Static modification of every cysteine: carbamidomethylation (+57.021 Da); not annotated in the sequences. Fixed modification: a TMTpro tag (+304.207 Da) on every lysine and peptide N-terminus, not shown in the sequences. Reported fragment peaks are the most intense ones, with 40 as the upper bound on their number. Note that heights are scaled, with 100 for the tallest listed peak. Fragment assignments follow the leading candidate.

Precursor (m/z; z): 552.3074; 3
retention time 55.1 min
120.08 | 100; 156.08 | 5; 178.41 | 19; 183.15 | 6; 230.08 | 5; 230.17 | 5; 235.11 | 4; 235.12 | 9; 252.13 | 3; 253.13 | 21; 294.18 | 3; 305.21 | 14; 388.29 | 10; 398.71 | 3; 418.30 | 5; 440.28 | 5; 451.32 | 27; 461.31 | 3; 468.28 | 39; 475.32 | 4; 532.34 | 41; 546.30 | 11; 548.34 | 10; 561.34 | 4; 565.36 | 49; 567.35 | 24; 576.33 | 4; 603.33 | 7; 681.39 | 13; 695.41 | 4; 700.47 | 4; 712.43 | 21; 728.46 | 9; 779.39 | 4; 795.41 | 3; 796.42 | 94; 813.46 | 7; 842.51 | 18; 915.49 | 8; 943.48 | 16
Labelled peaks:
451.32  y1
565.36  y2
712.43  y3
468.28  b1
567.35  b2
681.39  b3
796.42  b4
943.48  b5
548.34  y2-NH3
695.41  y3-NH3
779.39  b4-NH3
440.28  a1
915.49  a5
546.30  p-H2O+++
230.08  int ND
120.08  immonium F
305.21  tag ion
Top hit: YVNDFFNK - near certain
Share of listed intensity explained: 69%
Backbone bonds with an ion: 7 of 7
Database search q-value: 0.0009
Species: Homo sapiens
Observed mass: 1653.900 Da
Order not fixed by the main ion series: none

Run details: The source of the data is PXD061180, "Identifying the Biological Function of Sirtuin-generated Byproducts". Sample species: Homo sapiens. The proteins were cleaved with trypsin. Instrument used: Orbitrap Fusion Lumos. Fragmentation used: HCD.